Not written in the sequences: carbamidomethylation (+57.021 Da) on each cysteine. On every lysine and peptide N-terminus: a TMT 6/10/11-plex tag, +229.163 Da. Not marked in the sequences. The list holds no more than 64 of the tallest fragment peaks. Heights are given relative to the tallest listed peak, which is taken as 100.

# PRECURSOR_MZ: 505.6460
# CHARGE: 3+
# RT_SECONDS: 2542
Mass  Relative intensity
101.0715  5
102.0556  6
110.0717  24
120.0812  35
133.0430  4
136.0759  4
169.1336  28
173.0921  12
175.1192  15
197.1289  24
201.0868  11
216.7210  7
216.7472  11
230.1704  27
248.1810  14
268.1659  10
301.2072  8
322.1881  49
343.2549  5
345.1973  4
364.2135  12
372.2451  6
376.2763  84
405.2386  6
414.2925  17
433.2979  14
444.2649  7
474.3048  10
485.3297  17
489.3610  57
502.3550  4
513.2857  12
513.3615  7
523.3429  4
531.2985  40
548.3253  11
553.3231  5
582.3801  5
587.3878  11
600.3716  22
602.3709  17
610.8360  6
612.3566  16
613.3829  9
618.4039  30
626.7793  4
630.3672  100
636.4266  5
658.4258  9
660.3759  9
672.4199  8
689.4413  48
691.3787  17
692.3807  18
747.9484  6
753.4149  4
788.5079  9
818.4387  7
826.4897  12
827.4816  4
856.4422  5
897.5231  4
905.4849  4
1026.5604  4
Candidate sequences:
1) DVSVPVAEIK	confident
Molecular formula: C63[13C]8H121N13[15N]2O20
Calculated monoisotopic mass: 1513.9121 Da
Precursor mass error: +2.7 ppm
Share of listed intensity explained: 56%
Cleavages seen: 9 of 9
Precursor neutral mass: 1513.916 Da
Residues the ladder does not order: none
What each peak is: 102.0556: E immonium; 169.1336: internal-VP-CO; 173.0921: internal-AE-CO; 197.1289: internal-VP; 201.0868: internal-AE; 230.1704: tag ion; 268.1659: internal-PVA; 345.1973: b1+; 376.2763: y1+; 444.2649: b2+; 489.3610: y2+; 513.2857: b3-H2O+; 531.2985: b3+; 602.3709: a4+; 612.3566: b4-H2O+; 618.4039: y3+; 630.3672: b4+; 672.4199: y4-NH3+; 689.4413: y4+; 788.5079: y5+; 826.4897: b6+; 897.5231: b7+; 1026.5604: b8+
Likely interfering peptide: LAAQSCALSLVR/3 at m/z 506.63, with 175.1192: y1+; 414.2925: b2+; 474.3048: y4+; 485.3297: b3+; 587.3878: y5+; 658.4258: y6+; 905.4849: y8+

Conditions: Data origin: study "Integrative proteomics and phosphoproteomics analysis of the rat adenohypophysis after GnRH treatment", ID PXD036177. Taxonomy: Rattus norvegicus. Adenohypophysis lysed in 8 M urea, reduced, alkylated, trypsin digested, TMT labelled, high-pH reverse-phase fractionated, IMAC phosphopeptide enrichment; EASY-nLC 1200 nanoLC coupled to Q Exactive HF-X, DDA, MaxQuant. Conditions of this sample: material: adenohypophysis; multiplexed conditions: negative control and GnRH (gonadorelin) treated. Enzyme: trypsin. The fragments were produced by HCD.